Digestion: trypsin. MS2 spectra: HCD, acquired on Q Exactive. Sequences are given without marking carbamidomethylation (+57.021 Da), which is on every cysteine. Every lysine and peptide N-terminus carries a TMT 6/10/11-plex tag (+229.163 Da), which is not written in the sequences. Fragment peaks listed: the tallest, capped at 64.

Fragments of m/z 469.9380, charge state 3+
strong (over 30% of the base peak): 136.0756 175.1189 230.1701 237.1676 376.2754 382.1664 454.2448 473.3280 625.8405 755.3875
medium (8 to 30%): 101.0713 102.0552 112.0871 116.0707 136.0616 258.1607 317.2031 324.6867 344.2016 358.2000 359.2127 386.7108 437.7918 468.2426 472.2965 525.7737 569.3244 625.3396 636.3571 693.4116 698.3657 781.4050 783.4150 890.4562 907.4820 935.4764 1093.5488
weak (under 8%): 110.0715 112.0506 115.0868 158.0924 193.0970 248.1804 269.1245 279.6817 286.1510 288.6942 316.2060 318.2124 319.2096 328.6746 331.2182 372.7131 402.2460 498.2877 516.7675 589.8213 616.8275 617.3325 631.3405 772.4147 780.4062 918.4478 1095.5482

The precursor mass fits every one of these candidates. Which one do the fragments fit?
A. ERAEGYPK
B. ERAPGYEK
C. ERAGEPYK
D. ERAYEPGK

(A)
In terms of matched b and y ions, the counts are 12 for A, 4 for B, 6 for C and 4 for D.

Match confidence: firm, 99%
Annotation:
376.2754 → y1
473.3280 → y2
237.1676 → y2++
693.4116 → y4
359.2127 → b1
258.1607 → b2++
358.2000 → b4++
772.4147 → b5
386.7108 → b5++
935.4764 → b6
468.2426 → b6++
516.7675 → b7++
498.2877 → b2-NH3
569.3244 → b3-NH3
698.3657 → b4-NH3
755.3875 → b5-NH3
918.4478 → b6-NH3
331.2182 → a1
907.4820 → a6
102.0552 → imm E
112.0871 → imm R-NH3
136.0756 → imm Y
230.1701 → whole tag